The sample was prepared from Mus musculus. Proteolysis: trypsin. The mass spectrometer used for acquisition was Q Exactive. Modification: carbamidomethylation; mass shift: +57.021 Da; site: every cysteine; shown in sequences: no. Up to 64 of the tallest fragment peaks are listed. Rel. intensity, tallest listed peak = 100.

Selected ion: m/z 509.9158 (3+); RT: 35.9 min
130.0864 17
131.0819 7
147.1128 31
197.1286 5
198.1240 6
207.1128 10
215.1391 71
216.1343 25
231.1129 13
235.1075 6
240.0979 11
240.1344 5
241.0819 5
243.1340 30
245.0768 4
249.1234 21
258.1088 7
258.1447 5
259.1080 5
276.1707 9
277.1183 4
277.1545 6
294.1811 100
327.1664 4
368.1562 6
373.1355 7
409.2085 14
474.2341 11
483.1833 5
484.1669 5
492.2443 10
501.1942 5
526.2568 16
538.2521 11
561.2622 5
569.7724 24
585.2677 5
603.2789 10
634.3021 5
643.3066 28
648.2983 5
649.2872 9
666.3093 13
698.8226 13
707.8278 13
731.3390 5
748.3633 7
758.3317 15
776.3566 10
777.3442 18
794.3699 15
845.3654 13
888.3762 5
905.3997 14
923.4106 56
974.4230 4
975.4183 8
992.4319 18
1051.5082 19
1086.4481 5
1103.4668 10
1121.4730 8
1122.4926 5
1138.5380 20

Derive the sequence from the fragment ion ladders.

Precursor neutral mass is 1526.726 Da (m/z 509.9158, charge state 3+).

y series from the C-terminal end, starting value H2O + H+ (19.018):
y1 147.1128: +128.0950 = K
y2 294.1811: +147.0683 = F
y3 409.2085: +115.0274 = D
y4 538.2521: +129.0436 = E
y5 666.3093: +128.0572 = Q
y6 794.3699: +128.0606 = Q
y7 923.4106: +129.0407 = E
y8 1051.5082: +128.0976 = K
y9 1138.5380: +87.0298 = S
Difference between MH+ and the last y ion: 389.19 = a gap, left open

From these steps alone: <389.19>SKEQQEDFK.

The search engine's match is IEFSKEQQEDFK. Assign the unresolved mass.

IEF accounts for the 389.19 gap (calc. 389.195).
The whole peptide comes to 1526.725 Da, against 1526.726 measured.

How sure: 0.99
Assignments:
y1-NH3 130.09
y1 147.11
internal SK-H2O 198.12
internal FS-CO 207.11
a2 215.14
internal SK 216.13
internal FS 235.11
internal EQ-H2O 240.10
internal KE-H2O 240.13
b2 243.13
internal ED 245.08
internal EF-CO 249.12
internal EQ 258.11
internal KE 258.14
internal EF-H2O 259.11
y2-H2O 276.17
internal EF 277.12
y2-NH3 277.15
y2 294.18
internal QED 373.14
y3 409.21
internal EFSK 492.24
internal QQED 501.19
y8^2 526.26
y4 538.25
y9-NH3^2 561.26
y9^2 569.77
y10-H2O^2 634.30
y10^2 643.31
y5-H2O 648.30
y5-NH3 649.29
y5 666.31
y11-H2O^2 698.82
y11^2 707.83
y6-H2O 776.36
y6-NH3 777.34
y6 794.37
y7-H2O 905.40
y7 923.41
y8 1051.51
y9 1138.54